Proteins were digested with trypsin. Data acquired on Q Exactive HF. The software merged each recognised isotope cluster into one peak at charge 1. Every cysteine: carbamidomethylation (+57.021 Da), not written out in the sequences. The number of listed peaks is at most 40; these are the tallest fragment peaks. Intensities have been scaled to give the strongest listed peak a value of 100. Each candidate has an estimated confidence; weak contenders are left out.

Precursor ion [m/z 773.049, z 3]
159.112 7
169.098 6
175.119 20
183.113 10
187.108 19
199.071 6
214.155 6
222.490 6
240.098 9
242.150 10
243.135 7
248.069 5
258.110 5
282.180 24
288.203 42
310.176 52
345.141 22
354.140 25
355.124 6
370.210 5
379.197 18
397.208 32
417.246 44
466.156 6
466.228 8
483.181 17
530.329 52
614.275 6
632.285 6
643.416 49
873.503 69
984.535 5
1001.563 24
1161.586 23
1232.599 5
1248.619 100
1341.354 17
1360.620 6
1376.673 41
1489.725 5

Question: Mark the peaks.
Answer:
* 175.119 = y1 +R
* 288.203 = y2 +L
* 417.246 = y3 +E
* 530.329 = y4 +I
* 643.416 = y5 +I
* 873.503 = y7 +TE
* 1001.563 = y8 +Q
* 1161.586 = y9 +C
* 1248.619 = y10 +S
* 1376.673 = y11 +Q
* 310.176 = b3 +[Gln->pyro-Glu]-QVV
* 397.208 = b4 +S
* 984.535 = y8-NH3
* 379.197 = b4-H2O
* 466.228 = b5-H2O
* 183.113 = a2
* 282.180 = a3
* 159.112 = internal-VS-CO
* 169.098 = internal-VS-H2O
* 187.108 = internal-VS
* 214.155 = internal-QL-CO
* 240.098 = internal-EQ-H2O
* 242.150 = internal-QL
* 243.135 = internal-EI
* 248.069 = internal-SC
* 258.110 = internal-EQ
* 345.141 = internal-SEQ
* 370.210 = internal-QLQ

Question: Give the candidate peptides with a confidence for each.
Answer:
* [Gln->pyro-Glu]-QVVSSSEQLQSCQTEIIELR: 99%

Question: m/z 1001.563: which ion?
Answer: m/z 1001.563 represents y8, namely the last 8 residues (QTEIIELR), charge 1+.